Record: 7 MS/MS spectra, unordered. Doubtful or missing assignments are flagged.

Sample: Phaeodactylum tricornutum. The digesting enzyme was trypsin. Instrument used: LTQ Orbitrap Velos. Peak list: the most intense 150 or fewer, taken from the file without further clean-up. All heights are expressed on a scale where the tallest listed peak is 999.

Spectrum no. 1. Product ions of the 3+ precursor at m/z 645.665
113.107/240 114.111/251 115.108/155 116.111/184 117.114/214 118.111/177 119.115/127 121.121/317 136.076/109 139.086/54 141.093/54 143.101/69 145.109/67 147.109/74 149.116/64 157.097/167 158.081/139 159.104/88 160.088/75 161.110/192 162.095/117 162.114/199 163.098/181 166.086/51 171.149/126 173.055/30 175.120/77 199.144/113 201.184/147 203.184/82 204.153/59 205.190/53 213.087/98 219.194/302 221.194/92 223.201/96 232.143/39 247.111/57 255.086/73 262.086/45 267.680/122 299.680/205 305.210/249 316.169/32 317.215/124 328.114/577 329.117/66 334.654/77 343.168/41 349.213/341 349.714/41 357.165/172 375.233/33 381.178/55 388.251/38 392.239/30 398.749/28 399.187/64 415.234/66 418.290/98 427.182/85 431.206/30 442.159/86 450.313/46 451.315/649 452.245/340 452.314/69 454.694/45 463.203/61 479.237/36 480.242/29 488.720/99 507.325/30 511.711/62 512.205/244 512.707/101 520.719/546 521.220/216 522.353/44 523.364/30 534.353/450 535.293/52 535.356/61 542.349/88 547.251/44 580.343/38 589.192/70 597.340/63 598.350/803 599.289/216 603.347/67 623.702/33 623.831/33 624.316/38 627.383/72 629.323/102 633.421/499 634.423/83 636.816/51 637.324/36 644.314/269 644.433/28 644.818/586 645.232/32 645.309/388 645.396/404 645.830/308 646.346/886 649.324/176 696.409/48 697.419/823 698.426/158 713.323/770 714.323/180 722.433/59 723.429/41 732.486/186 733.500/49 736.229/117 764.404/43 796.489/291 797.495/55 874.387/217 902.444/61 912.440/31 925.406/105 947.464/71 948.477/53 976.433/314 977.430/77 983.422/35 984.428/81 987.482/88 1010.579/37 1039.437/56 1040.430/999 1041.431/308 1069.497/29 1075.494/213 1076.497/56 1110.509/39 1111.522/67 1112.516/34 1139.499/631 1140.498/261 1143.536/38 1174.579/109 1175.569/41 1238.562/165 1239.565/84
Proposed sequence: (itraq8)-M(diox)MNPDDVVVM(ox)K(itraq8) [0.60] / (itraq8)-MM(diox)NPDDVVVM(ox)K(itraq8) [0.30]
Localization is not certain.
Fragment ions (top candidate): 113.107 -> reporter; 114.111 -> reporter; 115.108 -> reporter; 116.111 -> reporter; 117.114 -> reporter; 118.111 -> reporter; 119.115 -> reporter; 121.121 -> reporter; 267.680 -> y2-64^2; 299.680 -> y2^2; 305.210 -> cleaved tag; 317.215 -> y3-64^2; 328.114 -> int PDD; 329.117 -> int PDD isotope; 349.213 -> y3^2; 349.714 -> y3^2 isotope; 398.749 -> y4^2; 427.182 -> int PDDV; 451.315 -> y1; 452.314 -> y1 isotope; 534.353 -> y2-64; 535.356 -> y2-64 isotope; 580.343 -> y2-18; 598.350 -> y2; 599.289 -> b2; 633.421 -> y3-64; 634.423 -> y3-64 isotope; 697.419 -> y3; 698.426 -> y3 isotope; 713.323 -> b3; 714.323 -> b3 isotope; 732.486 -> y4-64; 796.489 -> y4; 797.495 -> y4 isotope; 925.406 -> b5; 1010.579 -> y6; 1040.430 -> b6; 1041.431 -> b6 isotope; 1139.499 -> b7; 1140.498 -> b7 isotope; 1238.562 -> b8; 1239.565 -> b8 isotope

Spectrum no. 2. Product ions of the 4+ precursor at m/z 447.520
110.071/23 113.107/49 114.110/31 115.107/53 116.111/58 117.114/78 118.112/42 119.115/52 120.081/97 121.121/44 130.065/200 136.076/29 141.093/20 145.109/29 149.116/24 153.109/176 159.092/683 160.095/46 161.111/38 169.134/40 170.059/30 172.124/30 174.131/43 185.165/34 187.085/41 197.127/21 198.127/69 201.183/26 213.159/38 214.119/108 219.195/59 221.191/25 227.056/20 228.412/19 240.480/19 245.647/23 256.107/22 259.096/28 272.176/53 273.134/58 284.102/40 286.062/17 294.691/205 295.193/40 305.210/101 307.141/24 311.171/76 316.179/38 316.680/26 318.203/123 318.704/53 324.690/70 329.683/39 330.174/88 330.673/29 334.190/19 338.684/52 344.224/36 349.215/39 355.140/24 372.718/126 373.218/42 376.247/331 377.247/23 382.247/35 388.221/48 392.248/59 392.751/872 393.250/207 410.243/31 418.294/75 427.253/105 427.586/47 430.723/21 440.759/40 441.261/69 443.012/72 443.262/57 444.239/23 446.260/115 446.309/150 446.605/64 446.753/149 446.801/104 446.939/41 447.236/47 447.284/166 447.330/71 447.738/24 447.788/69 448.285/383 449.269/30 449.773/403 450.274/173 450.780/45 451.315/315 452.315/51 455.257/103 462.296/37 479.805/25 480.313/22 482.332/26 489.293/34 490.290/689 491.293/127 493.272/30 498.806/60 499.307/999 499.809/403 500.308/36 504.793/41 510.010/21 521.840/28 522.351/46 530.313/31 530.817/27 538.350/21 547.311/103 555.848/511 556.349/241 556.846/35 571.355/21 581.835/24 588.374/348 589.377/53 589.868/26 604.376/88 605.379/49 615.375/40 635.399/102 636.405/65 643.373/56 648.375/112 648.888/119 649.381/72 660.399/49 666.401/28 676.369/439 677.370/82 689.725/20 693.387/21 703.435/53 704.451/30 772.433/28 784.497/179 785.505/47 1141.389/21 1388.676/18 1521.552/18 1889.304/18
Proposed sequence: (itraq8)-ANWIVNPVHK(itraq8) selected as M+1 [0.99]
Fragment ions: 110.071 -> imm(H); 113.107 -> reporter; 114.110 -> reporter; 115.107 -> reporter; 116.111 -> reporter; 117.114 -> reporter; 118.112 -> reporter; 119.115 -> reporter; 121.121 -> reporter; 159.092 -> imm(W); 160.095 -> imm(W) isotope; 169.134 -> int PV-28; 185.165 -> int IV-28; 197.127 -> int PV; 213.159 -> int IV; 214.119 -> int VN; 294.691 -> y2^2; 295.193 -> y2^2 isotope; 305.210 -> cleaved tag; 311.171 -> int VNP; 344.224 -> y3^2; 376.247 -> b1; 377.247 -> b1 isotope; 392.751 -> y4^2; 393.250 -> y4^2 isotope; 441.261 -> y5-17^2; 443.012 -> parent-17^4; 443.262 -> parent-17^4 isotope; 449.773 -> y5^2; 450.274 -> y5^2 isotope; 450.780 -> y5^2 2nd isotope; 451.315 -> y1; 452.315 -> y1 isotope; 462.296 -> a2; 490.290 -> b2; 491.293 -> b2 isotope; 499.307 -> y6^2; 499.809 -> y6^2 isotope; 500.308 -> y6^2 2nd isotope; 555.848 -> y7^2; 556.349 -> y7^2 isotope; 556.846 -> y7^2 2nd isotope; 588.374 -> y2; 589.377 -> y2 isotope; 648.375 -> a3; 648.888 -> y8^2; 649.381 -> a3 isotope; 676.369 -> b3; 677.370 -> b3 isotope; 772.433 -> b4-17; 784.497 -> y4; 785.505 -> y4 isotope

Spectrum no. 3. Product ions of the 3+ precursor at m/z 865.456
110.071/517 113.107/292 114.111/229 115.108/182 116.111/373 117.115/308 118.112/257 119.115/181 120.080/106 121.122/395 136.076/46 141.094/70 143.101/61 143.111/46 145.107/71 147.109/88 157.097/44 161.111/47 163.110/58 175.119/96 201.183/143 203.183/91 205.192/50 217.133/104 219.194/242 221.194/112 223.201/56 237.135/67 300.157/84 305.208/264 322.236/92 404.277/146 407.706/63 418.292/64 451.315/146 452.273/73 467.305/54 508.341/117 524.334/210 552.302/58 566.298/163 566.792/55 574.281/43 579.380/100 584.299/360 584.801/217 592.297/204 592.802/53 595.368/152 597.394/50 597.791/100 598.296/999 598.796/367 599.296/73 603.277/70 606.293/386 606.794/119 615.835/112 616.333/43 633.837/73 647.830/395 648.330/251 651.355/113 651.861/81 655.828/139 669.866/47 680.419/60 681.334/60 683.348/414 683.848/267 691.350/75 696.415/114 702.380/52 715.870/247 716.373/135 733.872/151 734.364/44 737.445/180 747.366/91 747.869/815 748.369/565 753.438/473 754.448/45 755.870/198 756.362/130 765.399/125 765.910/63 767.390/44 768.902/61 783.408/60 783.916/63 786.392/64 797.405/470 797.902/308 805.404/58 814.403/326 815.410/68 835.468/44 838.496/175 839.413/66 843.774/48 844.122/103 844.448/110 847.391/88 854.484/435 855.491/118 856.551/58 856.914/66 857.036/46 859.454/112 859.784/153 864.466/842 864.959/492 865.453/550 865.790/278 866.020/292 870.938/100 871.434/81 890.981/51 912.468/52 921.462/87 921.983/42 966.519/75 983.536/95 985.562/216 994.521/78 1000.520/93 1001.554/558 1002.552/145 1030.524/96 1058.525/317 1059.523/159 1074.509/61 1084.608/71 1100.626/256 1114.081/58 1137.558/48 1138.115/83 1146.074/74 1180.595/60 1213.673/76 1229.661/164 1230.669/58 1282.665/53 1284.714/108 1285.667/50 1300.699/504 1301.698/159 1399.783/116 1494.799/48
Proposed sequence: none found

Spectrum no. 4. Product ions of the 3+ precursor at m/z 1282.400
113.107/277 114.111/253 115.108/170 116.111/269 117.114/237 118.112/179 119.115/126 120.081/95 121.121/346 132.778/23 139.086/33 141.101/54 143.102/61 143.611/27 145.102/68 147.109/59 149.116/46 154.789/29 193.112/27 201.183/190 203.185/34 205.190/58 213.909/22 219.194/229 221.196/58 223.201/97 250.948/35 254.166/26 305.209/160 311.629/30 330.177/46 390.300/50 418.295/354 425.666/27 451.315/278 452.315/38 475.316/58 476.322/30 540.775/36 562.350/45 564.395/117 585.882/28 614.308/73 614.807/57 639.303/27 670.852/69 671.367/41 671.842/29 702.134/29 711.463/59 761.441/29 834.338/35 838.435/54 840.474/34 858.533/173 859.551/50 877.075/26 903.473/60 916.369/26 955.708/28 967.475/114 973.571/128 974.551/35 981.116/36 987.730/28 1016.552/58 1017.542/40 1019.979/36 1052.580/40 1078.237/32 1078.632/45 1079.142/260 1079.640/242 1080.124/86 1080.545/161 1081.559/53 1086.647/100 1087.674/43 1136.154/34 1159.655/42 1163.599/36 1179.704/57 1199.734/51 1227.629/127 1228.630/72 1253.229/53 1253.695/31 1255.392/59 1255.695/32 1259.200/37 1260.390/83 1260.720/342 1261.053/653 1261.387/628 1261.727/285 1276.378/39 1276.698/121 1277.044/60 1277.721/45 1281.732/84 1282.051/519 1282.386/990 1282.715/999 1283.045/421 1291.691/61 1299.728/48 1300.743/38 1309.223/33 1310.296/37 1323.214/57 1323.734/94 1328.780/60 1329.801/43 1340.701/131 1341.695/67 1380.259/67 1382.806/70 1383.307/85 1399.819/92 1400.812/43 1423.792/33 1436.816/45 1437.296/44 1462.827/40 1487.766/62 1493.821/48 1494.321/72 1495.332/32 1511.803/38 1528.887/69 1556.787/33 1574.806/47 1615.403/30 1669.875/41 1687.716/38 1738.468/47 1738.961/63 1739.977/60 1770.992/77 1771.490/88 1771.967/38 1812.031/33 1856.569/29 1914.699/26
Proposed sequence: (itraq8)-IGSM(ox)EEIFLFSLPVK(itraq8)EAEIIDFFLK(itraq8) selected as M+1 [0.99]
Fragment ions: 113.107 -> reporter; 114.111 -> reporter; 115.108 -> reporter; 116.111 -> reporter; 117.114 -> reporter; 118.112 -> reporter; 119.115 -> reporter; 121.121 -> reporter; 390.300 -> a1; 418.295 -> b1; 451.315 -> y1; 452.315 -> y1 isotope; 475.316 -> b2; 476.322 -> b2 isotope; 562.350 -> b3; 564.395 -> y2; 711.463 -> y3; 838.435 -> b5; 858.533 -> y4; 903.473 -> b6-64; 967.475 -> b6; 973.571 -> y5; 1016.552 -> b7-64; 1079.142 -> y13^2; 1079.640 -> y13^2 isotope; 1080.545 -> b7; 1086.647 -> y6; 1199.734 -> y7; 1227.629 -> b8; 1228.630 -> b8 isotope; 1260.720 -> parent-64^3; 1261.053 -> parent-64^3 isotope; 1261.387 -> parent-64^3 2nd isotope; 1261.727 -> parent-64^3 3rd isotope; 1276.378 -> parent-17^3; 1276.698 -> b9-64; 1282.051 -> parent^3; 1282.386 -> parent^3 isotope; 1282.715 -> parent^3 2nd isotope; 1283.045 -> parent^3 3rd isotope; 1323.214 -> b18^2; 1328.780 -> y8; 1340.701 -> b9; 1341.695 -> b9 isotope; 1382.806 -> y18^2; 1383.307 -> y18^2 isotope; 1399.819 -> y9; 1400.812 -> y9 isotope; 1487.766 -> b10; 1493.821 -> b21^2; 1494.321 -> b21^2 isotope; 1511.803 -> y10-17; 1528.887 -> y10; 1556.787 -> b11-18; 1574.806 -> b11; 1669.875 -> b12-18

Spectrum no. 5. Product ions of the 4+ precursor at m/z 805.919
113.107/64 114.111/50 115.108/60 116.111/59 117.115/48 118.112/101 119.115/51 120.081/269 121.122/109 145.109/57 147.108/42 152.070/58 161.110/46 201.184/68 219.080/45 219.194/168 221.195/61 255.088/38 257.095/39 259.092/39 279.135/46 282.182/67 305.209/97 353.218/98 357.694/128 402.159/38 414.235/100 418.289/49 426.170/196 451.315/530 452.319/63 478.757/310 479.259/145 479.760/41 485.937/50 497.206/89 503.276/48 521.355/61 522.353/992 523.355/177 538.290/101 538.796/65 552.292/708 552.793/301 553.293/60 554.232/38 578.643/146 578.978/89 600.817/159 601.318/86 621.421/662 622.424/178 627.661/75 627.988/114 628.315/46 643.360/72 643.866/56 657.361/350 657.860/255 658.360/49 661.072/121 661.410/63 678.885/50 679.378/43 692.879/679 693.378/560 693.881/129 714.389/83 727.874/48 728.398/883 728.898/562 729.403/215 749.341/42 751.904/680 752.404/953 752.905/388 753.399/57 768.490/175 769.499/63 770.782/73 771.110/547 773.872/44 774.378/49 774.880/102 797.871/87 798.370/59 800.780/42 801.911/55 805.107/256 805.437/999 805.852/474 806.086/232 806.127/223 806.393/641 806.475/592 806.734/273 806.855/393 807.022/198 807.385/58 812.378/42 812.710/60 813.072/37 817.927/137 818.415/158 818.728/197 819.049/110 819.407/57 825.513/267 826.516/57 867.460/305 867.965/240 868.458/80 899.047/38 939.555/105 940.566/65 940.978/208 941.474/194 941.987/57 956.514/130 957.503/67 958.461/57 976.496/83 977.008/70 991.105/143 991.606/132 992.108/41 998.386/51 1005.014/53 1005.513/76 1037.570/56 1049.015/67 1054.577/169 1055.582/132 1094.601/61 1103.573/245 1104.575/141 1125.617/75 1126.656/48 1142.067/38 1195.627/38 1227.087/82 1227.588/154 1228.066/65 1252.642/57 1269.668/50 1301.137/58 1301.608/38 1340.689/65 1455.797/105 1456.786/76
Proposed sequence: (itraq8)-NTGHLEFPLAAYVM(diox)AGSADNGFVAK(itraq8) [0.85] / none of these [0.15]
Fragment ions: 113.107 -> reporter; 114.111 -> reporter; 115.108 -> reporter; 116.111 -> reporter; 117.115 -> reporter; 118.112 -> reporter; 119.115 -> reporter; 121.122 -> reporter; 282.182 -> int PLA; 353.218 -> int PLAA; 357.694 -> b4^2; 414.235 -> b5^2; 426.170 -> int YVM(diox); 451.315 -> y1; 452.319 -> y1 isotope; 478.757 -> b6^2; 479.259 -> b6^2 isotope; 479.760 -> b6^2 2nd isotope; 497.206 -> int AYVM(diox); 503.276 -> b2-17; 522.353 -> y2; 523.355 -> y2 isotope; 552.292 -> b7^2; 552.793 -> b7^2 isotope; 553.293 -> b7^2 2nd isotope; 600.817 -> b8^2; 601.318 -> b8^2 isotope; 621.421 -> y3; 622.424 -> y3 isotope; 657.361 -> b9^2; 657.860 -> b9^2 isotope; 658.360 -> b9^2 2nd isotope; 692.879 -> b10^2; 693.378 -> b10^2 isotope; 693.881 -> b10^2 2nd isotope; 714.389 -> b4; 728.398 -> b11^2; 728.898 -> b11^2 isotope; 729.403 -> b11^2 2nd isotope; 768.490 -> y4; 769.499 -> y4 isotope; 801.911 -> y13^2; 825.513 -> y5; 826.516 -> y5 isotope; 939.555 -> y6; 940.566 -> y6 isotope; 940.978 -> b14^2; 941.474 -> b14^2 isotope; 956.514 -> b6; 976.496 -> b15^2; 1005.014 -> b16^2; 1005.513 -> b16^2 isotope; 1054.577 -> y7; 1055.582 -> y7 isotope; 1103.573 -> b7; 1104.575 -> b7 isotope; 1125.617 -> y8; 1195.627 -> y9-17; 1227.087 -> b21^2; 1227.588 -> b21^2 isotope; 1252.642 -> y10-17; 1269.668 -> y10; 1455.797 -> b11

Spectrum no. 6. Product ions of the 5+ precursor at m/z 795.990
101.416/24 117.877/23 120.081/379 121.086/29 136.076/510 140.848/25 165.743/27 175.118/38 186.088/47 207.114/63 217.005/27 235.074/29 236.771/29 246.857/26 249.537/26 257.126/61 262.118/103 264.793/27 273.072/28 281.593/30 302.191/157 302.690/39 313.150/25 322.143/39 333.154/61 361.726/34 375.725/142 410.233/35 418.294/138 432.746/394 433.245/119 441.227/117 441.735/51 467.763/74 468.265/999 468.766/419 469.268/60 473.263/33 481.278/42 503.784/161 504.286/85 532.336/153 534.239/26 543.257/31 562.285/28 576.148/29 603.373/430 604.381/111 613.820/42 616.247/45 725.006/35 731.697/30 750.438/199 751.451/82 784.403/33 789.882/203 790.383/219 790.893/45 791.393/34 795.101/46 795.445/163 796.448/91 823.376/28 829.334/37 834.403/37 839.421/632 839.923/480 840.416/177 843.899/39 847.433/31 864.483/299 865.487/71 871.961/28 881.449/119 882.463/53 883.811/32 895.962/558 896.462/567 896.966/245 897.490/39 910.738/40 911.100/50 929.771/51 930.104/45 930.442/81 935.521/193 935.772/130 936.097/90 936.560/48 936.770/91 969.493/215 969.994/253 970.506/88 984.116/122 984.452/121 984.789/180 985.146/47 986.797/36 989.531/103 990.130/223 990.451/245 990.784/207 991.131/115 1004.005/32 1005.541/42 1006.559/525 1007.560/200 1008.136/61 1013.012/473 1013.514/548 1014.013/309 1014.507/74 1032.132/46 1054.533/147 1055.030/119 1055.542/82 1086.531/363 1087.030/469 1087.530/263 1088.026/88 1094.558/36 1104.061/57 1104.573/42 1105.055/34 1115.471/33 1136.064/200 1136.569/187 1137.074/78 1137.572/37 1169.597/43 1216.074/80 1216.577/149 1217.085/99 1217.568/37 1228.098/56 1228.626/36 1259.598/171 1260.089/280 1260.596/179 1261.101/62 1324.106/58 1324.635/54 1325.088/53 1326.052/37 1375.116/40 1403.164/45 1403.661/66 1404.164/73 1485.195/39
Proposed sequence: (itraq8)-INAFNAAYGTESC(cam)VM(ox)SFIVNRPSNEPGFYLER selected as M+2 [0.99]
Fragment ions: 136.076 -> imm(Y); 175.118 -> y1; 186.088 -> int NA; 235.074 -> int M(ox)S; 257.126 -> int NAA; 262.118 -> int FN; 333.154 -> int NAF; 418.294 -> b1; 441.227 -> y7^2; 532.336 -> b2; 603.373 -> b3; 604.381 -> b3 isotope; 750.438 -> b4; 784.403 -> y6; 789.882 -> y13^2; 790.383 -> y13^2 isotope; 839.421 -> y14^2; 839.923 -> y14^2 isotope; 864.483 -> b5; 865.487 -> b5 isotope; 881.449 -> y7; 895.962 -> y15^2; 896.462 -> y15^2 isotope; 896.966 -> y15^2 2nd isotope; 935.521 -> b6; 935.772 -> y24^3; 969.493 -> y16^2; 969.994 -> y16^2 isotope; 989.531 -> b7-17; 990.130 -> y25^3; 1004.005 -> y17-18^2; 1006.559 -> b7; 1007.560 -> b7 isotope; 1013.012 -> y17^2; 1013.514 -> y17^2 isotope; 1014.013 -> y17^2 2nd isotope; 1014.507 -> y17^2 3rd isotope; 1054.533 -> y18-64^2; 1055.030 -> y18-64^2 isotope; 1086.531 -> y18^2; 1087.030 -> y18^2 isotope; 1087.530 -> y18^2 2nd isotope; 1088.026 -> y18^2 3rd isotope; 1104.061 -> y19-64^2; 1136.064 -> y19^2; 1136.569 -> y19^2 isotope; 1137.074 -> y19^2 2nd isotope; 1137.572 -> y19^2 3rd isotope; 1216.074 -> y20^2; 1216.577 -> y20^2 isotope; 1217.085 -> y20^2 2nd isotope; 1259.598 -> y21^2; 1260.089 -> y21^2 isotope; 1260.596 -> y21^2 2nd isotope; 1261.101 -> y21^2 3rd isotope; 1324.106 -> y22^2; 1324.635 -> b21-18^2; 1403.164 -> y24^2; 1403.661 -> y24^2 isotope; 1404.164 -> y24^2 2nd isotope

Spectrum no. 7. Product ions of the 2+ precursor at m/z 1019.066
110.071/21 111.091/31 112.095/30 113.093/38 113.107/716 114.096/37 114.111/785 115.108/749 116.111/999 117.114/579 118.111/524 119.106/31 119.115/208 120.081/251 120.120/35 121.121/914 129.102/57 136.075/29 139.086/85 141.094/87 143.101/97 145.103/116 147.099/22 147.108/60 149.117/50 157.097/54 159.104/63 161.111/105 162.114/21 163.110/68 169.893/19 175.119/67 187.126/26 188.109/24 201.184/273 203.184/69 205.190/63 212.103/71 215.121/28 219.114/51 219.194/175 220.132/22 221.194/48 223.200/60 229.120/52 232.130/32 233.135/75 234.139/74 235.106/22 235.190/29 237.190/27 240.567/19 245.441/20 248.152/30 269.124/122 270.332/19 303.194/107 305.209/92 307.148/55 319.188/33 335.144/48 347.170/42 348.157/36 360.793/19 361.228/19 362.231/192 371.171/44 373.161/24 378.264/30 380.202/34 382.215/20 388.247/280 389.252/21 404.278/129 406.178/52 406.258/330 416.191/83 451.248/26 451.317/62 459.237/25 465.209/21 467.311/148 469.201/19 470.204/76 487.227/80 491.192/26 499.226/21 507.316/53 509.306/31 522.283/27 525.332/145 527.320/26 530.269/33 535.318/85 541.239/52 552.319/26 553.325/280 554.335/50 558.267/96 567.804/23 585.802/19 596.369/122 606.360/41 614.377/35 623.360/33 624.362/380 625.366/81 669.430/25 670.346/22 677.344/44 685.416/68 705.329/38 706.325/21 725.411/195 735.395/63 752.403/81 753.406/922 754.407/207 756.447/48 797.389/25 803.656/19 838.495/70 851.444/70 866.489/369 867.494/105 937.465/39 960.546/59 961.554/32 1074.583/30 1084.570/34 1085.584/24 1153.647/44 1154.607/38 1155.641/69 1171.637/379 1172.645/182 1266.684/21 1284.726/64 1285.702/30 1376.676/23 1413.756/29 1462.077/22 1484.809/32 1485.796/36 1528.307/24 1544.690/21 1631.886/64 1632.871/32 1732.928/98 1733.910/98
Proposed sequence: none found